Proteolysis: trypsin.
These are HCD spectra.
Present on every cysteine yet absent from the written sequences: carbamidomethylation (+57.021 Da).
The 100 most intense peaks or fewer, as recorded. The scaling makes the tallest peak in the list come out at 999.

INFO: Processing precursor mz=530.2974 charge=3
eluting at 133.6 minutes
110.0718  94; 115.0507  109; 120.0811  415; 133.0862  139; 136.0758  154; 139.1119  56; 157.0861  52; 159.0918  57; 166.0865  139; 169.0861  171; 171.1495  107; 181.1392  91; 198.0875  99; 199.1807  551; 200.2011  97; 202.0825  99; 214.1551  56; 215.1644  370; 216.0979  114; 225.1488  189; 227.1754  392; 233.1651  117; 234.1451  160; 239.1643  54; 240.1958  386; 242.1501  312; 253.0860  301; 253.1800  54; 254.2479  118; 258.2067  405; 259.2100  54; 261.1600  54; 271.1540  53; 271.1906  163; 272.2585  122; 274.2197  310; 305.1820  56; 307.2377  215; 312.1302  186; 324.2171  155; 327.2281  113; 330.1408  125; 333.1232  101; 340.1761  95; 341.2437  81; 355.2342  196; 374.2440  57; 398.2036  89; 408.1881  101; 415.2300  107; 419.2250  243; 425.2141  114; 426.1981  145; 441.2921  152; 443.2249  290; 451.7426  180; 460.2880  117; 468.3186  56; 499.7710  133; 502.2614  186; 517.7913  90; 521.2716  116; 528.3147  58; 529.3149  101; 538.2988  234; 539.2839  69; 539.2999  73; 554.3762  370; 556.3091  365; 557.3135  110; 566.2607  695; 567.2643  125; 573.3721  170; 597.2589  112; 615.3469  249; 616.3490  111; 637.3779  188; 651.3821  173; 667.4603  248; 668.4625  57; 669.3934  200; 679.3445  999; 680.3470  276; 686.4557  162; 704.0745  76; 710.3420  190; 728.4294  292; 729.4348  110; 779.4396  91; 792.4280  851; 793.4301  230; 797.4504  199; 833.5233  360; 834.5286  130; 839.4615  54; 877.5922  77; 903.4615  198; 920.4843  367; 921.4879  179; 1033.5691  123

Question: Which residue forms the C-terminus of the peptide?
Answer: K, that is, lysine.

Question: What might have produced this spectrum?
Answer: GGSQILLQLLM(ox)NASK
Posterior probability: 99%
Alternative assignments: n/a

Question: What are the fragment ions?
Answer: b2 at 115.0507 | b3 at 202.0825 | y2 at 234.1451 | y3 at 305.1820 | b4-H2O at 312.1302 | b4 at 330.1408 | int. M(ox)NA at 333.1232 | y6++ at 340.1761 | int. QIL at 355.2342 | a5 at 415.2300 | y4 at 419.2250 | b5-H2O at 425.2141 | b5-NH3 at 426.1981 | b5 at 443.2249 | y8-H2O++ at 451.7426 | int. QILL at 468.3186 | y5-CH4SO at 502.2614 | a6 at 528.3147 | b6-H2O at 538.2988 | b6-NH3 at 539.2839 | b6-H2O M+1 at 539.2999 | b6 at 556.3091 | b6 M+1 at 557.3135 | y5 at 566.2607 | y5 M+1 at 567.2643 | y6-CH4SO at 615.3469 | y6-CH4SO M+1 at 616.3490 | b7-H2O at 651.3821 | b7 at 669.3934 | y6 at 679.3445 | y6 M+1 at 680.3470 | y7-CH4SO at 728.4294 | y7-CH4SO M+1 at 729.4348 | b8-H2O at 779.4396 | y7 at 792.4280 | y7 M+1 at 793.4301 | b8 at 797.4504 | y8-NH3 at 903.4615 | y8 at 920.4843 | y8 M+1 at 921.4879 | y9 at 1033.5691